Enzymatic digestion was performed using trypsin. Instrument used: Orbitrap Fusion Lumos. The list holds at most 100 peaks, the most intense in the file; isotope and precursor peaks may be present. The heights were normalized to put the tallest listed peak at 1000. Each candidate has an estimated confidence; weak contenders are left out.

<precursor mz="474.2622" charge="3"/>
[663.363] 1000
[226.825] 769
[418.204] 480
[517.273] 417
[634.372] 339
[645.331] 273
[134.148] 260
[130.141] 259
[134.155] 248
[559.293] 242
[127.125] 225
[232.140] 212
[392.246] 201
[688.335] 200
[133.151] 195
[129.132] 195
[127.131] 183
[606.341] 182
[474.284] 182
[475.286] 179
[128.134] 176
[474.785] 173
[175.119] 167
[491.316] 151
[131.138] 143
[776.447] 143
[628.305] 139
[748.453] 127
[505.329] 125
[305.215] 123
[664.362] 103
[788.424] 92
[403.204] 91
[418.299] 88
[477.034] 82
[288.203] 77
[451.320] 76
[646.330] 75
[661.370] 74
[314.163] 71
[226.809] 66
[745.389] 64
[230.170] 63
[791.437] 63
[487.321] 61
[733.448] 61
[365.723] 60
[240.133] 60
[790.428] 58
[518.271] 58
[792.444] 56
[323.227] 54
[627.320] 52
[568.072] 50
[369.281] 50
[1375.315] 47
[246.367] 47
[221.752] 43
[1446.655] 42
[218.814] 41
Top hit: (+304.21)-SVDGIQVGEGR
Confidence: 0.99
Modifications: a TMTpro tag on the N-terminus; Error: +0.4 ppm; Share of listed intensity explained: 61%; Bonds covered: 9 of 10; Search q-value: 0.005
Fragment annotation: 175.12 = y(1); 232.14 = y(2); 418.20 = y(4); 517.27 = y(5); 645.33 = y(6); 392.25 = b(1); 491.32 = b(2); 606.34 = b(3); 663.36 = b(4); 776.45 = b(5); 627.32 = y(6)-H2O; 628.31 = y(6)-NH3; 314.16 = y(6)-H2O^2+; 748.45 = a(5); 305.22 = cleaved tag; 127.13 = reporter; 127.13 = reporter; 128.13 = reporter; 129.13 = reporter; 130.14 = reporter; 131.14 = reporter; 133.15 = reporter; 134.15 = reporter; 134.16 = reporter; 518.27 = y(5) 13C; 646.33 = y(6) 13C; 664.36 = b(4) 13C